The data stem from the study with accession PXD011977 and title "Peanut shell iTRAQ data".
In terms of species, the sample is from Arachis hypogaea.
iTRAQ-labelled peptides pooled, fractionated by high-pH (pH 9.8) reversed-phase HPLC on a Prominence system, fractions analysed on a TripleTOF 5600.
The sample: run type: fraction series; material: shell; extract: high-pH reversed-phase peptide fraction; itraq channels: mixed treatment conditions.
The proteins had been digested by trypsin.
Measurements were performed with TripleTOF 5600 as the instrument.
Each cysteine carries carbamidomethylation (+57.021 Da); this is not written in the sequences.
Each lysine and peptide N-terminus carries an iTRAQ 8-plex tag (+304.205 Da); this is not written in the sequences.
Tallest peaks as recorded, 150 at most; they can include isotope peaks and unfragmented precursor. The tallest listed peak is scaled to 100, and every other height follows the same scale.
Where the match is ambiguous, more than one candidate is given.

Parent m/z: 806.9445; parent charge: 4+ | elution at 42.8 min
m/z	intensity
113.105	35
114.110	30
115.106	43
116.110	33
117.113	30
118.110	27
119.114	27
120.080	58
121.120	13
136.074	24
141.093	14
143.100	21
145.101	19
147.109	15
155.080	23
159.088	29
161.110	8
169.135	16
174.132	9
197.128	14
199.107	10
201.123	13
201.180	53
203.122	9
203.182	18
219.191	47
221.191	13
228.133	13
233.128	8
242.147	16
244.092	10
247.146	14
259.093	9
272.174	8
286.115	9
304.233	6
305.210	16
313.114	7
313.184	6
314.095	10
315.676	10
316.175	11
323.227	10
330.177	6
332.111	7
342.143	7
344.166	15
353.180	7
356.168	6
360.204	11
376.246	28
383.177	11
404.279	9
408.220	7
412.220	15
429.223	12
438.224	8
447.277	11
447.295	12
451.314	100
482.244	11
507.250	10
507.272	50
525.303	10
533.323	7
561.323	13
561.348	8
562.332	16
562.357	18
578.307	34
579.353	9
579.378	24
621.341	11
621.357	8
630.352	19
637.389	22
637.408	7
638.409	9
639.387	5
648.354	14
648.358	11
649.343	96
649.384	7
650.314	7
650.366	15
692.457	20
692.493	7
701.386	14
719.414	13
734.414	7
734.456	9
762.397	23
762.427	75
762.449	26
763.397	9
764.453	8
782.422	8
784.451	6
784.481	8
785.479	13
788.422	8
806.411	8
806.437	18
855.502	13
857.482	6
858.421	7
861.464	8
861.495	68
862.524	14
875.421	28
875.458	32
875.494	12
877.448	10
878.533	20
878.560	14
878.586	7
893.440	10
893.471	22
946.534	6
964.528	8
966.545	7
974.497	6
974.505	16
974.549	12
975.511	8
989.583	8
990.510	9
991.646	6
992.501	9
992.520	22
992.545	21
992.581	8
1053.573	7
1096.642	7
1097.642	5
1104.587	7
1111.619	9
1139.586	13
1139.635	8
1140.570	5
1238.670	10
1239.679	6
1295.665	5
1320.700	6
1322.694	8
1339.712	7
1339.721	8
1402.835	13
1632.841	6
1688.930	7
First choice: AANSASSVFVTPTPGMPVSQIWIQK
Confidence: 0.99
Modifications: only the fixed ones; Theoretical neutral mass: 3223.7525 Da; Intensity explained: 36%; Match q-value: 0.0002; Neutral mass: 3223.749 Da
Marked peaks:
mz,ion
113.105,reporter
114.110,reporter
115.106,reporter
116.110,reporter
117.113,reporter
118.110,reporter
119.114,reporter
121.120,reporter
159.088,imm W
305.210,cleaved tag
353.180,internal PTPG
376.246,b1
412.220,internal PVSQ
447.295,b2
451.314,y1
525.303,internal PVSQI
533.323,a3
561.323,b3
562.357,y2-NH3
579.378,y2
630.352,b4-H2O
648.358,b4
692.457,y3
701.386,b5-H2O
788.422,b6-H2O
861.495,y4-NH3
875.458,b7-H2O
878.533,y4
893.471,b7
964.528,a8
974.505,b8-H2O
975.511,b8-H2O M+1
992.520,b8
1139.586,b9
1238.670,b10
1239.679,b10 M+1
1322.694,b11-NH3
1339.721,b11
1402.835,y9
Likely also present: SDAAIVQDSELQAFWK [z=3] - b2 507.272, b3 578.307, y2 637.389, b4 649.343, b5 762.427, y4 855.502, y6 1096.642